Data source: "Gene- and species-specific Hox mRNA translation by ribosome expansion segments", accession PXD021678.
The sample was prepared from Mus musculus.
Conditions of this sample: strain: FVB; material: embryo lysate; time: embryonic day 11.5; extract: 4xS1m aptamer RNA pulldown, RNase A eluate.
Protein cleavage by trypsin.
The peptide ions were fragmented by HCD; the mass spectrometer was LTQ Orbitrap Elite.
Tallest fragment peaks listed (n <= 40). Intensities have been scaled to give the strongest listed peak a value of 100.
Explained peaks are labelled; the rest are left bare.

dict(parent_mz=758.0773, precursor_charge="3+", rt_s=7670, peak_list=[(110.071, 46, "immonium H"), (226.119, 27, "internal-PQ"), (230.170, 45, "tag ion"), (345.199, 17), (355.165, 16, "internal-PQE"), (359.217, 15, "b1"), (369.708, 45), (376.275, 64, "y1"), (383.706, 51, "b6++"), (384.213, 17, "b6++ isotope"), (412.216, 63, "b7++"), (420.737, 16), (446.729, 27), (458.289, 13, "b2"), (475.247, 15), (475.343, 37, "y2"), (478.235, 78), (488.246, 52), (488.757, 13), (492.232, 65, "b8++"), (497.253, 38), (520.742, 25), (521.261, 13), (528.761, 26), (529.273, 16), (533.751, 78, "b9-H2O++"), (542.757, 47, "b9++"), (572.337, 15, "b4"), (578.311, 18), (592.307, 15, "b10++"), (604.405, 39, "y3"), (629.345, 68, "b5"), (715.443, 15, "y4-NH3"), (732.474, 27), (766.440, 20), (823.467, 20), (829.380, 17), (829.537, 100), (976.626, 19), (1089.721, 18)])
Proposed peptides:
1) [TMT6plex]-EVGGGHGC[Carbamidomethyl]TVLFPQEVK[TMT6plex]: very high
Mods: a TMT 6/10/11-plex tag on the N-terminus, carbamidomethylation on C8 and a TMT 6/10/11-plex tag on K17; Precursor mass error: +0.6 ppm; Matched intensity: 54%; Backbone bonds with an ion: 12 of 16; Source protein: Protein lin-28 homolog B (Lin28b, Q45KJ6); Location: 192-208; Taxon: Mus musculus; Precursor neutral mass: 2271.210 Da